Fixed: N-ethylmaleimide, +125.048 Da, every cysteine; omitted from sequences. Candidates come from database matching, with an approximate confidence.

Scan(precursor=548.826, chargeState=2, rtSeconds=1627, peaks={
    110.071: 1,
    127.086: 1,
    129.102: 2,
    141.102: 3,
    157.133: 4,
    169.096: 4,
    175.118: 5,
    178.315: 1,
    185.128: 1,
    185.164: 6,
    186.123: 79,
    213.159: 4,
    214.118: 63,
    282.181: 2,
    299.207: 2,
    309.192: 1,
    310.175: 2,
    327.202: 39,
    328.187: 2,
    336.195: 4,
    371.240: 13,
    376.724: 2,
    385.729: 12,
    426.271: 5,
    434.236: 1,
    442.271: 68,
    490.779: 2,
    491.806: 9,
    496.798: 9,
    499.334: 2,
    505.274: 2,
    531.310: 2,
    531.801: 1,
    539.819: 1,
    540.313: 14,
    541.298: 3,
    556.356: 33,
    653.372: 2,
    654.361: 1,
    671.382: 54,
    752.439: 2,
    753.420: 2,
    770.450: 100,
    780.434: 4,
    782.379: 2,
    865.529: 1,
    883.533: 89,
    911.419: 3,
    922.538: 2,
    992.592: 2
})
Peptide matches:
1. NVIVDGKPVR (0.99)
Chemical formula: C48H85N15O14; Explained intensity: 93%; Residues whose order the peaks leave open: P8-V9
Identified fragments:
175.118,y1
185.164,int VI-CO
186.123,a2
213.159,int VI
214.118,b2
299.207,a3
309.192,b3-H2O
310.175,b3-NH3
327.202,b3
328.187,int IVD
336.195,y6²⁺
371.240,y3
376.724,y7-H2O²⁺
385.729,y7²⁺
426.271,b4
442.271,y8²⁺
491.806,y9²⁺
499.334,y4
539.819,prec-H2O²⁺
540.313,prec-NH3²⁺
541.298,b5
556.356,y5
653.372,y6-H2O
654.361,y6-NH3
671.382,y6
752.439,y7-H2O
753.420,y7-NH3
770.450,y7
865.529,y8-H2O
883.533,y8
922.538,b9
Probably co-isolated: AIENYATASR/2 at m/z 548.27, with b2 185.128, y4 434.236, y5 505.274, y7 782.379, y8 911.419

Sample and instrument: Species in the dataset: Yarrowia lipolytica and Rhodotorula toruloides. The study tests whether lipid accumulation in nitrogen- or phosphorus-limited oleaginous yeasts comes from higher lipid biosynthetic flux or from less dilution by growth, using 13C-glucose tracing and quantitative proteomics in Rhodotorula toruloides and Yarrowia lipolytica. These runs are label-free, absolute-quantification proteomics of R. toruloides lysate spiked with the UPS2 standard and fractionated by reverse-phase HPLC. Conditions of this sample: strain: IFO0880; material: cells; method: label-free data-dependent acquisition, Orbitrap Fusion Lumos. The protein sample was treated with trypsin for digestion. Dissociation method: HCD.